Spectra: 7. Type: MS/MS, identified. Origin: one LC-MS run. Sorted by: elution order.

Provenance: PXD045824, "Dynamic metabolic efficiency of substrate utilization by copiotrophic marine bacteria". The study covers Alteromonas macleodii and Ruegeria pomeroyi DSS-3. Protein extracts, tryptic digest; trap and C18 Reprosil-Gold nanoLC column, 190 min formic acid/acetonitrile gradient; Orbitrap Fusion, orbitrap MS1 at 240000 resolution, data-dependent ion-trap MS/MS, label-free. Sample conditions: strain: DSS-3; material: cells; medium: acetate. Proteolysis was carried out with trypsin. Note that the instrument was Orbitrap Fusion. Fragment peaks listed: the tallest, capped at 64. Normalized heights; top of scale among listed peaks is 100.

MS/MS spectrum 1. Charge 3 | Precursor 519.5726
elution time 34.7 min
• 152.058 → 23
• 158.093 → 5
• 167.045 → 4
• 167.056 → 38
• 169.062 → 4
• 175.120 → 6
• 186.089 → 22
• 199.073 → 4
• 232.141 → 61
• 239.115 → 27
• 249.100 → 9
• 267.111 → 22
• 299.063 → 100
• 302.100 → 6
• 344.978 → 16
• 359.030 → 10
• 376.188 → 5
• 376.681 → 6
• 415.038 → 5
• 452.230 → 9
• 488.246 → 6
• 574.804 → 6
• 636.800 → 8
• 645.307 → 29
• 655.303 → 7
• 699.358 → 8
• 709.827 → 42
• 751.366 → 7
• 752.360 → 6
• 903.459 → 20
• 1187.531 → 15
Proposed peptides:
#1 HENAEC[Carbamidomethyl]VVNRDGR with an M+1 precursor, probability 90%
Order not shown by the fragments: N3-E5, C6-D11
Labelled peaks:
m/z 175.120: y1
m/z 232.141: y2
m/z 488.246: y8^2
m/z 645.307: y11^2
m/z 709.827: y12^2
m/z 267.111: b2
m/z 158.093: y1-17
m/z 699.358: y6-17
m/z 636.800: y11-17^2
m/z 249.100: b2-18
m/z 239.115: a2
m/z 186.089: int. NA

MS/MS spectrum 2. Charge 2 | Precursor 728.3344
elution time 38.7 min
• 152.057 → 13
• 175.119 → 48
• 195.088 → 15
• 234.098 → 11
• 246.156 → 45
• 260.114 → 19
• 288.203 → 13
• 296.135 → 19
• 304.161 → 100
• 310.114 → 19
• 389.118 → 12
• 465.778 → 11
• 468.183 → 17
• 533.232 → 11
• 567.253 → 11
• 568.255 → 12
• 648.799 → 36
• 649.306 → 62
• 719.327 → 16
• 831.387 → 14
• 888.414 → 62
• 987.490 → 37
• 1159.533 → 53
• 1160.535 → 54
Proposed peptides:
#1 GTHGDVGGQLGGDER with an M+1 precursor, probability 99%
Order not shown by the fragments: G1-T2, G4-D5, G8-L10, G11-D13
Labelled peaks:
m/z 175.119: y1
m/z 304.161: y2
m/z 533.232: y5
m/z 831.387: y8
m/z 888.414: y9
m/z 987.490: y10
m/z 1159.533: y12
m/z 648.799: y13^2
m/z 296.135: b3
m/z 468.183: b5
m/z 567.253: b6
m/z 719.327: precursor-17^2
m/z 195.088: int. HG
m/z 310.114: int. HGD
m/z 568.255: b6 M+1
m/z 649.306: y13^2 M+1
m/z 1160.535: y12 M+1

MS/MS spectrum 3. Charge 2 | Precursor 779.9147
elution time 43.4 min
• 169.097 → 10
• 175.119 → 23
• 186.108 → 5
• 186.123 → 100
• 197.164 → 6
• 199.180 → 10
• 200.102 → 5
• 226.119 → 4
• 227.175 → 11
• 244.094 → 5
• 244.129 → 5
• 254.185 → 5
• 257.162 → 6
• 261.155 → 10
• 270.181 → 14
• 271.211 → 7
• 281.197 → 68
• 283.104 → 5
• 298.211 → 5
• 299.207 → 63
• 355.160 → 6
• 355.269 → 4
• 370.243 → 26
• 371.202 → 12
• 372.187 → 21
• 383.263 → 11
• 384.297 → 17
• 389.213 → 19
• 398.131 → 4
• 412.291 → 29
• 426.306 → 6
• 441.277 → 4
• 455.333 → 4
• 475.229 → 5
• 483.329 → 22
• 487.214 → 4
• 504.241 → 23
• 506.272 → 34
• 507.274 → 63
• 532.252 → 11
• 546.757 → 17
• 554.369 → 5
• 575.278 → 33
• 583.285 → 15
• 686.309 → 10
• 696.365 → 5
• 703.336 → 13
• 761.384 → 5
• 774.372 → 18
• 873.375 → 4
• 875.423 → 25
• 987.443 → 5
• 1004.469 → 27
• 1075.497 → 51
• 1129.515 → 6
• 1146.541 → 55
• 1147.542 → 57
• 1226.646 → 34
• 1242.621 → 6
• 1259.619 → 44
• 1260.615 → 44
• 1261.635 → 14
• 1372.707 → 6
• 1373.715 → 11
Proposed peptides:
#1 GKILAAETAQADQNK with an M+1 precursor, probability 99%
Order not shown by the fragments: G1-K2, N14-K15
Labelled peaks:
m/z 261.155: y2
m/z 389.213: y3
m/z 504.241: y4
m/z 575.278: y5
m/z 703.336: y6
m/z 774.372: y7
m/z 875.423: y8
m/z 1004.469: y9
m/z 1075.497: y10
m/z 1146.541: y11
m/z 1259.619: y12
m/z 1372.707: y13
m/z 186.123: b2
m/z 299.207: b3
m/z 412.291: b4
m/z 483.329: b5
m/z 554.369: b6
m/z 244.129: y2-17
m/z 371.202: y3-18
m/z 372.187: y3-17
m/z 487.214: y4-17
m/z 686.309: y6-17
m/z 987.443: y9-17
m/z 1129.515: y11-17
m/z 169.097: b2-17
m/z 281.197: b3-18
m/z 271.211: a3
m/z 384.297: a4
m/z 455.333: a5
m/z 199.180: int. IL-28
m/z 200.102: int. AQ
m/z 227.175: int. IL
m/z 244.094: int. DQ
m/z 298.211: int. ILA
m/z 355.269: int. KIL
m/z 426.306: int. KILA
m/z 1147.542: y11 M+1
m/z 1260.615: y12 M+1
m/z 1373.715: y13 M+1

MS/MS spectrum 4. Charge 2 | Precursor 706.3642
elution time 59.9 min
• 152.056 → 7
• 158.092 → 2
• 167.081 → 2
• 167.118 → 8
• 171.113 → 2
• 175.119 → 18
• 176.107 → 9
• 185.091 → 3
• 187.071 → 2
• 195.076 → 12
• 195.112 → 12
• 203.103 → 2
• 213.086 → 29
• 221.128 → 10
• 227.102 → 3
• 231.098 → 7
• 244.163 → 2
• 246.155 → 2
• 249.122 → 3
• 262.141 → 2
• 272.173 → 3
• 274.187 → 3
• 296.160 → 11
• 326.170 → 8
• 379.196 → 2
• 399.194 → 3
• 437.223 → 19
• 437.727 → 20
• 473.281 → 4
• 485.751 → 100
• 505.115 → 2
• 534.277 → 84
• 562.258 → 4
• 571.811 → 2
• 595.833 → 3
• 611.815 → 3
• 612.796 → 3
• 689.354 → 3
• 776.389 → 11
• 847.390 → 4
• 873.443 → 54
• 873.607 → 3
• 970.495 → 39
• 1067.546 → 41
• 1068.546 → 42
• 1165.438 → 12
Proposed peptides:
#1 ETLPPPSSENLAR with an M+1 precursor, probability 99%
Order not shown by the fragments: E1-T2, S8-E9, N10-L11
Labelled peaks:
m/z 175.119: y1
m/z 246.155: y2
m/z 473.281: y4
m/z 689.354: y6
m/z 776.389: y7
m/z 873.443: y8
m/z 437.223: y8^2
m/z 970.495: y9
m/z 485.751: y9^2
m/z 1067.546: y10
m/z 534.277: y10^2
m/z 231.098: b2
m/z 158.092: y1-17
m/z 213.086: b2-18
m/z 326.170: b3-18
m/z 203.103: a2
m/z 167.081: int. PS-18
m/z 167.118: int. PP-28
m/z 185.091: int. PS
m/z 195.112: int. PP
m/z 379.196: int. PPPS
m/z 437.727: y8^2 M+1
m/z 1068.546: y10 M+1

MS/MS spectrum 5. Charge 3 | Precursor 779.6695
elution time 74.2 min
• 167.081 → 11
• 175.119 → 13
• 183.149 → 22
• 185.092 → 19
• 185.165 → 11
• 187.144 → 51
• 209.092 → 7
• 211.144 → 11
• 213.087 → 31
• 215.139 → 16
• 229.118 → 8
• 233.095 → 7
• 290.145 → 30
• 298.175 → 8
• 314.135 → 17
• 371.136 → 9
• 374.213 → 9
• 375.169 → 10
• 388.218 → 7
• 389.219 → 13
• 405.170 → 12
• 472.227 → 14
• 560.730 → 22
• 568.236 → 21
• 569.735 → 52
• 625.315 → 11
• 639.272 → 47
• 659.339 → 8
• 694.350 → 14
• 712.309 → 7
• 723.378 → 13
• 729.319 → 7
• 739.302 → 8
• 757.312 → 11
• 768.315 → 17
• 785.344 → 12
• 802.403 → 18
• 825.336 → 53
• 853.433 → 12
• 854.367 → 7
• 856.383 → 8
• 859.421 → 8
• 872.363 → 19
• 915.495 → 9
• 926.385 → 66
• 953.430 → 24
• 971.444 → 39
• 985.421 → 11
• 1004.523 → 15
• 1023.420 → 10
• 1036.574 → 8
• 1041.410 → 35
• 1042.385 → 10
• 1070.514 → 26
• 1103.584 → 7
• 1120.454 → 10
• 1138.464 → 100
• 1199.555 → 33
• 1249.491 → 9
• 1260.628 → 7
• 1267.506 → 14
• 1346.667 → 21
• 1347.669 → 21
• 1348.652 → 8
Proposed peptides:
#1 TIC[Carbamidomethyl]IHC[Carbamidomethyl]SVVEPDTGEAYDRD, probability 90%
Precursor mass error: -7.8 ppm; Order not shown by the fragments: T1-I2, I4-H5, S7-V8, R19-D20
Labelled peaks:
m/z 290.145: y2
m/z 405.170: y3
m/z 568.236: y4
m/z 639.272: y5
m/z 768.315: y6
m/z 825.336: y7
m/z 926.385: y8
m/z 1041.410: y9
m/z 1138.464: y10
m/z 569.735: y10^2
m/z 1267.506: y11
m/z 215.139: b2
m/z 375.169: b3
m/z 625.315: b5
m/z 785.344: b6
m/z 971.444: b8
m/z 1070.514: b9
m/z 1199.555: b10
m/z 1120.454: y10-18
m/z 560.730: y10-18^2
m/z 1249.491: y11-18
m/z 854.367: b7-18
m/z 953.430: b8-18
m/z 187.144: a2
m/z 185.092: int. PD-28
m/z 213.087: int. PD
m/z 229.118: int. VE
m/z 314.135: int. PDT

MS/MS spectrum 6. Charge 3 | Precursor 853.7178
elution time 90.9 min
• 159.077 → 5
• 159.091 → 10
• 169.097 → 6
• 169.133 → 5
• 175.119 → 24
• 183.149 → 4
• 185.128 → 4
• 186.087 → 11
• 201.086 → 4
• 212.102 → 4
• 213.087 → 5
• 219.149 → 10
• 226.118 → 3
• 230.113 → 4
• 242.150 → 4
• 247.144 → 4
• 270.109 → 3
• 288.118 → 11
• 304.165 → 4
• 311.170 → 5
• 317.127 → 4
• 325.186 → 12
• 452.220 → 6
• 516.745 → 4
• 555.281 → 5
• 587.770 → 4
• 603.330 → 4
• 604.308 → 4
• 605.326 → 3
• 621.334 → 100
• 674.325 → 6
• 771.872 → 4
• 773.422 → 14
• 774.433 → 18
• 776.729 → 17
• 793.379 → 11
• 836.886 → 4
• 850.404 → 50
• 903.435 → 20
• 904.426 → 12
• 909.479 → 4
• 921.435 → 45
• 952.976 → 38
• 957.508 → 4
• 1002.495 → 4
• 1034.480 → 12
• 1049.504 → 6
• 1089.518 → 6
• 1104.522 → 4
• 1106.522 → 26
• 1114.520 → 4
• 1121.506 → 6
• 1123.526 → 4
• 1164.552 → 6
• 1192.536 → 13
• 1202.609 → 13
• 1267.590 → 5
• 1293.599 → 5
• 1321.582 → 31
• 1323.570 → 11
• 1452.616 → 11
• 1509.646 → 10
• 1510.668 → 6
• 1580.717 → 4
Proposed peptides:
#1 TRETWTQMSAEMGQAGGDPTFTR with an M+1 precursor, probability 99%
Order not shown by the fragments: T1-W5, T6-Q7, G17-D18, P19-T22
Labelled peaks:
m/z 175.119: y1
m/z 621.334: y5
m/z 311.170: y5^2
m/z 793.379: y7
m/z 850.404: y8
m/z 921.435: y9
m/z 1049.504: y10
m/z 1106.522: y11
m/z 674.325: b5
m/z 903.435: b7
m/z 452.220: b7^2
m/z 1034.480: b8
m/z 1121.506: b9
m/z 1192.536: b10
m/z 1321.582: b11
m/z 1452.616: b12
m/z 1509.646: b13
m/z 603.330: y5-18
m/z 604.308: y5-17
m/z 904.426: y9-17
m/z 516.745: y10-17^2
m/z 587.770: b10-18^2
m/z 1164.552: a10
m/z 159.077: int. SA
m/z 186.087: int. GQ
m/z 201.086: int. AE
m/z 212.102: int. TQ-18
m/z 213.087: int. DP
m/z 230.113: int. TQ
m/z 270.109: int. GDP
m/z 288.118: int. SAE
m/z 317.127: int. MGQ
m/z 159.091: Imm-W

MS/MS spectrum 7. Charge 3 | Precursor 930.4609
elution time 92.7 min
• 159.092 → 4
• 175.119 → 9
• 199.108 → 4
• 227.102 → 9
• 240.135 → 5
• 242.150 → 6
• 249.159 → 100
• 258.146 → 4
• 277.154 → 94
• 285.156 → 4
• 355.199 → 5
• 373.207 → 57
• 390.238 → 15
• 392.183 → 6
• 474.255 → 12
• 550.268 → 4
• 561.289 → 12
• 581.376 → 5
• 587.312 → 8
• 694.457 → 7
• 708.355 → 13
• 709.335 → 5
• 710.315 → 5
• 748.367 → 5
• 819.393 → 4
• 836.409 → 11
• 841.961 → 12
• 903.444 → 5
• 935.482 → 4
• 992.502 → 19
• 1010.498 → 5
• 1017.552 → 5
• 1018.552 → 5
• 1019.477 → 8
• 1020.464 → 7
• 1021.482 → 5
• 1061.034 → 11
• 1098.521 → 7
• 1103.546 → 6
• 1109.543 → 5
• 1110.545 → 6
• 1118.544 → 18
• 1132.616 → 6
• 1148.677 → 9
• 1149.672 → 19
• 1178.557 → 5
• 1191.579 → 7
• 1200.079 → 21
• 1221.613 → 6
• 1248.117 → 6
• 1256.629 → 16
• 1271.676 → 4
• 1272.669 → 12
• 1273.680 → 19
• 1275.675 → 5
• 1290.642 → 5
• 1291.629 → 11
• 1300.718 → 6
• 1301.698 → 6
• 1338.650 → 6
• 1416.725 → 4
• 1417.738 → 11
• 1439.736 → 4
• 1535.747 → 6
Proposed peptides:
#1 LYLYDTTLRDGQQTQGVQFSTPEK with an M+1 precursor, probability 99%
Order not shown by the fragments: L1-Y2, T7-L8, R9-Q12, T14-Q15, P22-K24
Labelled peaks:
m/z 373.207: y3
m/z 474.255: y4
m/z 561.289: y5
m/z 708.355: y6
m/z 836.409: y7
m/z 935.482: y8
m/z 992.502: y9
m/z 1221.613: y11
m/z 903.444: y16^2
m/z 1010.498: y18^2
m/z 1061.034: y19^2
m/z 1118.544: y20^2
m/z 1200.079: y21^2
m/z 1256.629: y22^2
m/z 277.154: b2
m/z 390.238: b3
m/z 1439.736: b12
m/z 258.146: y2-18
m/z 355.199: y3-18
m/z 819.393: y7-17
m/z 1103.546: y10-17
m/z 1109.543: y20-18^2
m/z 1191.579: y21-17^2
m/z 1248.117: b22-18^2
m/z 249.159: a2
m/z 199.108: int. TP
m/z 227.102: int. PE
m/z 285.156: int. QGV
m/z 392.183: int. LYD